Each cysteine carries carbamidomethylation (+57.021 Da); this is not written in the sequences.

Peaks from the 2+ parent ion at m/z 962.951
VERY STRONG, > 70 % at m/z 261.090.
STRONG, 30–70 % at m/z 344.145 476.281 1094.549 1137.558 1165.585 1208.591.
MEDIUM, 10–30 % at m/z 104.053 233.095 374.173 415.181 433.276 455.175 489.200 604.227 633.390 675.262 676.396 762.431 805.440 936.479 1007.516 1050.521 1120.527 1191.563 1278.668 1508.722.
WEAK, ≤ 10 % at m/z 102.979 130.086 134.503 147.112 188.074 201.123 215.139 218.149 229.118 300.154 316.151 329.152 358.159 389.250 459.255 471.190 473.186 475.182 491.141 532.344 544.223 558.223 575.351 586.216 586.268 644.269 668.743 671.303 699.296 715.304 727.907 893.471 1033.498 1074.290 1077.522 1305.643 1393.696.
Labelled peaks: 147.112 = y1+ +K, 218.149 = y2+ +A, 389.250 = y3+ +K[Carbamyl], 476.281 = y4+ +S, 575.351 = y5+ +V, 676.396 = y6+ +T, 805.440 = y7+ +E, 936.479 = y8+ +M, 1050.521 = y9+ +N, 1137.558 = y10+ +S, 1208.591 = y11+ +A, 261.090 = b2+ +ME, 374.173 = b3+ +I, 489.200 = b4+ +D, 604.227 = b5+ +D, 130.086 = y1-NH3+, 201.123 = y2-NH3+, 459.255 = y4-NH3+, 1033.498 = y9-NH3+, 1120.527 = y10-NH3+, 1191.563 = y11-NH3+, 471.190 = b4-H2O+, 586.216 = b5-H2O+, 699.296 = b6-H2O+, 233.095 = a2+, 229.118 = internal-ID, 300.154 = internal-DLA, 344.145 = internal-IDD, 358.159 = internal-EID, 415.181 = internal-DDLA, 473.186 = internal-EIDD, 104.053 = imm M
Best candidate: MEIDDLASNMETVSK[Carbamyl]AK (confidence 90%)
Modified residues: carbamylation on K15
Elemental formula: C78H133N21O31S2
Monoisotopic mass: 1923.8918 Da
Cleavages seen: 15 of 16
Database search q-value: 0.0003
From protein: Myosin-4 (Myh4, Q5SX39)
Residues: 1230-1246
Taxon: Mus musculus
Measured neutral mass: 1923.887 Da

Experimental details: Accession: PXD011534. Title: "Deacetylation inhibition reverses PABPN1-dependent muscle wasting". Organism(s): Mus musculus. Recorded for this sample: genotype: PABPN1 knockdown (shRNA); extract: acetyl-lysine peptide enrichment. For digestion, trypsin was used. The measurements were made on Q Exactive.